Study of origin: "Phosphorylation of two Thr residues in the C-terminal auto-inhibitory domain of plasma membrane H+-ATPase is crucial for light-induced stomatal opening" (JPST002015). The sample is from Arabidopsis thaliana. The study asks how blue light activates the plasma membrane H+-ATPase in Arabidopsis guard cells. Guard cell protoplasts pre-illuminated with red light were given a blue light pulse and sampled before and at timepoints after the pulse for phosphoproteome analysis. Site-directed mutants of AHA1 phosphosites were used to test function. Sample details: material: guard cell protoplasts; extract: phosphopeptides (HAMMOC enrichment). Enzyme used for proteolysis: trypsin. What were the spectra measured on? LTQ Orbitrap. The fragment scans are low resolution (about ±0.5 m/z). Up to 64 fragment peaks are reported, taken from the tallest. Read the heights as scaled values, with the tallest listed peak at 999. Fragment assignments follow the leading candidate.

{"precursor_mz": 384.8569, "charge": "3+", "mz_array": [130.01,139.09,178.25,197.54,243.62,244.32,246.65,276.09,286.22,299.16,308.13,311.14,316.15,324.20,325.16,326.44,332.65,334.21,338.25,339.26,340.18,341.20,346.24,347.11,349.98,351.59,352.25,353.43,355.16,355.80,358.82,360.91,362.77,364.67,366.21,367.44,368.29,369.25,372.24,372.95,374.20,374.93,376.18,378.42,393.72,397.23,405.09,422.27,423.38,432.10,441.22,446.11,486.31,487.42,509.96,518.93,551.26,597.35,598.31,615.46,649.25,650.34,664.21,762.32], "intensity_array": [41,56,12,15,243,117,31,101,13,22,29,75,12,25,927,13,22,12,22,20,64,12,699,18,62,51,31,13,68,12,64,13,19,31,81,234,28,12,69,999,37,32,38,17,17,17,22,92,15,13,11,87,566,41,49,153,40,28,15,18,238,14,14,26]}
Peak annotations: {"y4++": 243.62, "y2": 244.32, "y5++": 308.13, "b5-H2O++": 325.16, "y3-H2O": 355.16, "y6++": 364.67, "y3": 372.95, "b7-H2O++": 446.11, "y4": 486.31, "y4 13C": 487.42, "b5-H2O": 649.25, "b5-H2O 13C": 650.34, "b6-H2O": 762.32}
Best match: EKS(+79.97)LEIEPK
Probability: 0.95
Runners-up: n/a
Mass error: +1.2 ppm | Bonds covered: 5 of 8 | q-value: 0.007 | Neutral mass: 1151.549 Da | Order not fixed by the main ion series: E1-S3, P8-K9